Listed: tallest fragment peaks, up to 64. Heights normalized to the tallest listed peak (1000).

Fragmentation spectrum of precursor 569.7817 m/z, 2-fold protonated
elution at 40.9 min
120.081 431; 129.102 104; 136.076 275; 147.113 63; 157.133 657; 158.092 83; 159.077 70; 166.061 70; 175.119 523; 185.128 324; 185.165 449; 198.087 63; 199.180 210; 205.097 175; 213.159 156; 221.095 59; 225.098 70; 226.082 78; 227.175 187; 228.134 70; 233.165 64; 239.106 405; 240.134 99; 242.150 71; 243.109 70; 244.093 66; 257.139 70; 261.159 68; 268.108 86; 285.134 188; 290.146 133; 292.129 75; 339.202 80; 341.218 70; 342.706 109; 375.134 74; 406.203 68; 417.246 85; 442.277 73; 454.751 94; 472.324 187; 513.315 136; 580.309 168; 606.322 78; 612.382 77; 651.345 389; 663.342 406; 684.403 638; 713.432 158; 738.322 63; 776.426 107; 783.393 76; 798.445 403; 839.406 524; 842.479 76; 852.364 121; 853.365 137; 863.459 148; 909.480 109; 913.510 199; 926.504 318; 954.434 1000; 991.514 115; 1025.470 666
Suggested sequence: IADGMAYIER
Conf.: 0.99
Modified residues: none
Chemical formula: C49H79N13O16S
Calculated monoisotopic mass: 1137.5488 Da
Mass error: +0.0 ppm
Share of listed intensity explained: 39%
Cleavages seen: 7 of 9
Protein match: Tyrosine-protein kinase Yes (YES1, P07947)
Residues: 380-389
Organism: Homo sapiens
Stretches of unproven order: G4-M5, I8-E9
Peak annotations: 954.434 (y8); 1025.470 (y9); 157.133 (a2); 839.406 (y7); 175.119 (y1); 651.345 (y5); 185.128 (b2); 136.076 (immonium Y); 580.309 (y4); 417.246 (y3); 158.092 (y1-NH3); 375.134 (int(ADGM)); 244.093 (int(ADG))

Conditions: In terms of species, the sample is from Homo sapiens. Sample details: strain: SMS-CTR; material: rhabdomyosarcoma cell line; genotype: HRAS Q61K mutant; extract: multiplexed kinase inhibitor bead enrichment. The digesting enzyme was trypsin. How were the spectra acquired? On Q Exactive HF, using HCD.